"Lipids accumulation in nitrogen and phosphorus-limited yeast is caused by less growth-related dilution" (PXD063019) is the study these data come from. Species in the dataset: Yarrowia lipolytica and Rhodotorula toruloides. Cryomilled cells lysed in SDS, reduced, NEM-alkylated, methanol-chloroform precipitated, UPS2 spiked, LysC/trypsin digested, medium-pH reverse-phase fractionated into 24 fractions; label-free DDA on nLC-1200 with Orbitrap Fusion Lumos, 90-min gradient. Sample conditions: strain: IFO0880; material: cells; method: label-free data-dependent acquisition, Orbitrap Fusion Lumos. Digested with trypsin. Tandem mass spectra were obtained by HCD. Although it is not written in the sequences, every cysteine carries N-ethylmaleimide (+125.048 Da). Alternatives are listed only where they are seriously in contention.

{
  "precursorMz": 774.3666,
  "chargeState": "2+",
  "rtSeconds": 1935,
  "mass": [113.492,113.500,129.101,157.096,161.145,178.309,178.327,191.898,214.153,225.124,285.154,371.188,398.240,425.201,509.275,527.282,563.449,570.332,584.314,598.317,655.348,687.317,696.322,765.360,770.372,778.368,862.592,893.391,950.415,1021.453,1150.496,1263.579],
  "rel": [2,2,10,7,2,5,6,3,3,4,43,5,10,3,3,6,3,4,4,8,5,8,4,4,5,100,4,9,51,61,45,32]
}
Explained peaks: 778.37 [y8]; 1021.45 [y11]; 950.42 [y10]; 1150.50 [y12]; 285.15 [b3]; 1263.58 [y13]; 129.10 [a2]; 398.24 [b4]; 893.39 [y9]; 598.32 [b6]; 687.32 [y14-H2O++]; 157.10 [b2]; 527.28 [b5]; 770.37 [b8]; 765.36 [parent-H2O++]; 696.32 [y14++]; 509.28 [b5-H2O]
Proposed sequence: GVQLEAGDPSSSTGSR
Confidence: very likely
Alternative assignments: none in contention
Monoisotopic mass: 1546.7223 Da | Source protein: Ribonuclease H2 subunit B (FGENESH: predicted gene_3.454, A0A0K3CBX7) | Location: 12-27 | Taxon: Rhodotorula toruloides | Residues whose order the peaks leave open: G1-V2, P9-R16